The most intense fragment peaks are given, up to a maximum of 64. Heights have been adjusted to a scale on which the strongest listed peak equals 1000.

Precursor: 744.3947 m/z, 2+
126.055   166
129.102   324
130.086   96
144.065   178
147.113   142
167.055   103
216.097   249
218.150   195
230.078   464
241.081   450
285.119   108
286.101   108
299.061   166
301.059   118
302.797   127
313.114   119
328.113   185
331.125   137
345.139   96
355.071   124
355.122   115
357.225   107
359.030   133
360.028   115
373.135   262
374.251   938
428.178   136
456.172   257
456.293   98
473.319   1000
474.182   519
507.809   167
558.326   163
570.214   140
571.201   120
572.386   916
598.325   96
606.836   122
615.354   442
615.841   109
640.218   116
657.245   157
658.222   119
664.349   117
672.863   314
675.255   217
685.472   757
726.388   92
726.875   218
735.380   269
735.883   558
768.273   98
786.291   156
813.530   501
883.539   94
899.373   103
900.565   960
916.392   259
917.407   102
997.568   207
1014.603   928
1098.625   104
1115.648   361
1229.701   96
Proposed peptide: [+42.0106]-TDNTNSQLVVRAK, probability 99%
Modifications: acetylation on the N-terminus; Elemental formula: C61H106N20O23; Monoisotopic mass: 1486.7740 Da; Explained intensity: 83%; Bond coverage: 12 of 12; Protein match: Rho guanine nucleotide exchange factor 7 (Arhgef7, Q9ES28); Protein positions: 159-171; Protein's organism: Mus musculus; Order not shown by the fragments: none
Ions assigned:
126.055   166 <?>
129.102   324 <y1-H2O>
130.086   96 <y1-NH3>
144.065   178 <b1>
147.113   142 <y1>
167.055   103 <?>
216.097   249 <int NT>
218.150   195 <y2>
230.078   464 <int DN>
241.081   450 <b2-H2O>
285.119   108 <?>
286.101   108 <?>
299.061   166 <?>
301.059   118 <?>
302.797   127 <?>
313.114   119 <int DNT-H2O>
328.113   185 <?>
331.125   137 <int DNT>
345.139   96 <a3>
355.071   124 <?>
355.122   115 <b3-H2O>
357.225   107 <y3-NH3>
359.030   133 <?>
360.028   115 <?>
373.135   262 <b3>
374.251   938 <y3>
428.178   136 <?>
456.172   257 <b4-H2O>
456.293   98 <y4-NH3>
473.319   1000 <y4>
474.182   519 <b4>
507.809   167 <y9^2>
558.326   163 <y10^2>
570.214   140 <b5-H2O>
571.201   120 <b5-NH3>
572.386   916 <y5>
598.325   96 <?>
606.836   122 <y11-NH3^2>
615.354   442 <y11^2>
615.841   109 <?>
640.218   116 <?>
657.245   157 <b6-H2O>
658.222   119 <?>
664.349   117 <y12-NH3^2>
672.863   314 <y12^2>
675.255   217 <b6>
685.472   757 <y6>
726.388   92 <?>
726.875   218 <?>
735.380   269 <?>
735.883   558 <prec-NH3^2>
768.273   98 <?>
786.291   156 <b7-NH3>
813.530   501 <y7>
883.539   94 <y8-NH3>
899.373   103 <b8-NH3>
900.565   960 <y8>
916.392   259 <b8>
917.407   102 <?>
997.568   207 <y9-NH3>
1014.603   928 <y9>
1098.625   104 <y10-NH3>
1115.648   361 <y10>
1229.701   96 <y11>

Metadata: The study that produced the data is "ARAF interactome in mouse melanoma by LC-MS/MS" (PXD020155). The sample derives from Mus musculus. Recorded for this sample: strain: NRAS-mutated mouse melanoma cells; material: cultured melanoma cells; medium: HAM F-12 with 10% fetal bovine serum; extract: anti-ARAF immunoprecipitation, on-bead tryptic digest. The protease used was trypsin. Fragment spectra were generated by HCD and measured on Q Exactive HF-X.